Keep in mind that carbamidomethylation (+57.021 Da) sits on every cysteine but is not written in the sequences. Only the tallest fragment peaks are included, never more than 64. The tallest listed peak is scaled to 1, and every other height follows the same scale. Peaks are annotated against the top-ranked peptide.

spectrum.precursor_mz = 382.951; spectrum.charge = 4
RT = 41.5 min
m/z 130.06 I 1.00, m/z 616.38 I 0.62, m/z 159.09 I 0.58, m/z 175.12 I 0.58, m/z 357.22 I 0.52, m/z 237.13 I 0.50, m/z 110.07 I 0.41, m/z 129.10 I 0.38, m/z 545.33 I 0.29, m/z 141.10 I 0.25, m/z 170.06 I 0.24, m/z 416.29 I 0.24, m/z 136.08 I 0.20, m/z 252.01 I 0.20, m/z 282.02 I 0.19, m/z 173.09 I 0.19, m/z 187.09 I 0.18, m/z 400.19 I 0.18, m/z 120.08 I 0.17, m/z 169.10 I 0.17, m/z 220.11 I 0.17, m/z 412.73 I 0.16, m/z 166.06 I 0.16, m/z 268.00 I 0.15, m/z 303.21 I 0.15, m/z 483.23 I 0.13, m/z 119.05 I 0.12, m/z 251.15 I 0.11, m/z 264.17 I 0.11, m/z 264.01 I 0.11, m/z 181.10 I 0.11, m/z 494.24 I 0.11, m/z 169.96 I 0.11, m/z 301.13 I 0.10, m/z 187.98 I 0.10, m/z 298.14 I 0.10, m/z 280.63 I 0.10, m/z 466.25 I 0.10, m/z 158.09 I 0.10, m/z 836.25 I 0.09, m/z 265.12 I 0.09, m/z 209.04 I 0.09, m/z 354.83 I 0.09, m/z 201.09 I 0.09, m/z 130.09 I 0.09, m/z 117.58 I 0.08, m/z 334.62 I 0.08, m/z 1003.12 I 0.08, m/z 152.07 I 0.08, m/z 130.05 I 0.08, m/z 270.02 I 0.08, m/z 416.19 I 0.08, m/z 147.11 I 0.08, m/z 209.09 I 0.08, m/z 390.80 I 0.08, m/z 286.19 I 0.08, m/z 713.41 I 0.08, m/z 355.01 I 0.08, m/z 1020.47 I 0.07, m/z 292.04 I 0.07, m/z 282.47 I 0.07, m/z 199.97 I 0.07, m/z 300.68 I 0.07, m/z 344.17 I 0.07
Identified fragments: 110.07 is immonium H; 136.08 is immonium Y; 141.10 is PA-CO internal; 158.09 is y1-NH3; 159.09 is immonium W; 169.10 is PA internal; 173.09 is AE-CO internal; 175.12 is y1; 201.09 is AE internal; 237.13 is b2; 264.17 is y4-H2O++; 265.12 is YT internal; 286.19 is y2-NH3; 298.14 is EPA internal; 301.13 is HY internal; 303.21 is y2; 344.17 is b5++; 357.22 is y6++; 400.19 is b3; 412.73 is y7-H2O++; 416.29 is y3; 483.23 is b4-H2O; 545.33 is y4; 616.38 is y5
Candidates, best first:
- VHYTWEPAELKR (near certain)
Modified residues: none
Calculated monoisotopic mass: 1527.7834 Da
Intensity explained: 52%
Bonds covered: 9 of 11
Observed mass: 1527.775 Da
Order not fixed by the main ion series: V1-H2, T4-W5

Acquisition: Biological source: Nitrospira moscoviensis. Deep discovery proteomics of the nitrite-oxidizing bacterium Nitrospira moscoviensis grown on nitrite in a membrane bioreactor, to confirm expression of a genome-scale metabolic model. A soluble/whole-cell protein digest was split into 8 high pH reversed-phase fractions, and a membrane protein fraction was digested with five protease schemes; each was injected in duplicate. Sample conditions: run type: fraction series; strain: M-1; genome: NZ_CP011801.1; material: cells; medium: NOB mineral salts medium with nitrite; setting: membrane bioreactor, steady state; extract: soluble protein fraction, high pH reversed-phase fractionated; fraction: high pH fraction 5. Protease for the digest: trypsin. Spectrometer: Q Exactive.